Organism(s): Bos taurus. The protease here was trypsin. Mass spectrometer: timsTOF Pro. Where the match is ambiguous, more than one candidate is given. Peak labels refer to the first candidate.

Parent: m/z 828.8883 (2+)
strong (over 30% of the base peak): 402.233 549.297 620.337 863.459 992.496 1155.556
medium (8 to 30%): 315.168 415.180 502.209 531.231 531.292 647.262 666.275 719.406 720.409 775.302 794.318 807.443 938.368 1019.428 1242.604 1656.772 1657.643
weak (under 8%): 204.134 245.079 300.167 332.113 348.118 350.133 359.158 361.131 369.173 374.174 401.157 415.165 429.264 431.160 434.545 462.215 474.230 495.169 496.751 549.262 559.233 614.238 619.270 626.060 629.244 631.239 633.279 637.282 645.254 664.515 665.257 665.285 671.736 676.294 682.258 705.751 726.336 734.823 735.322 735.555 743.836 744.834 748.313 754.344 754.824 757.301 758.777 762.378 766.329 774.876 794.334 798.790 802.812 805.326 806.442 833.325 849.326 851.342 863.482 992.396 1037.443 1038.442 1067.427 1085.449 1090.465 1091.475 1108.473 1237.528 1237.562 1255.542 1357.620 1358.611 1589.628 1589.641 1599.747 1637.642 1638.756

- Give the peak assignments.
  y2 +GK at 204.134, y4 +PT at 402.233, y5 +F at 549.297, y6 +A at 620.337, y7 +V at 719.406, y8 +S at 806.442, y9 +G at 863.459, y10 +E at 992.496, y10++ at 496.751, y11 +Y at 1155.556, y12 +S at 1242.604, y13 +D at 1357.620, y14++ +E at 743.836, y15 +L at 1599.747, b4 at 415.180, b5 +S at 502.209, b7 +YE at 794.318, b8 +G at 851.342, b9 +S at 938.368, b10 +V at 1037.443, b11 +A at 1108.473, b12 +F at 1255.542, y5-H2O at 531.292, y14-H2O++ at 734.823, y14-NH3++ at 735.322, b6-H2O at 647.262, b8-H2O at 833.325, b10-H2O at 1019.428, b11-H2O at 1090.465, b12-H2O at 1237.528, parent at 1656.772, internal-YEG at 350.133, internal-EDSY at 495.169, b10 13C at 1038.442, b11-H2O 13C at 1091.475

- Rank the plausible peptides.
  GLEDSYEGSVAFPTGK (99%)

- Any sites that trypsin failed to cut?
  No site was missed.

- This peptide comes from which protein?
  Putative phospholipase B-like 2 (PLBD2, Q2KIY5), residues 191 to 206.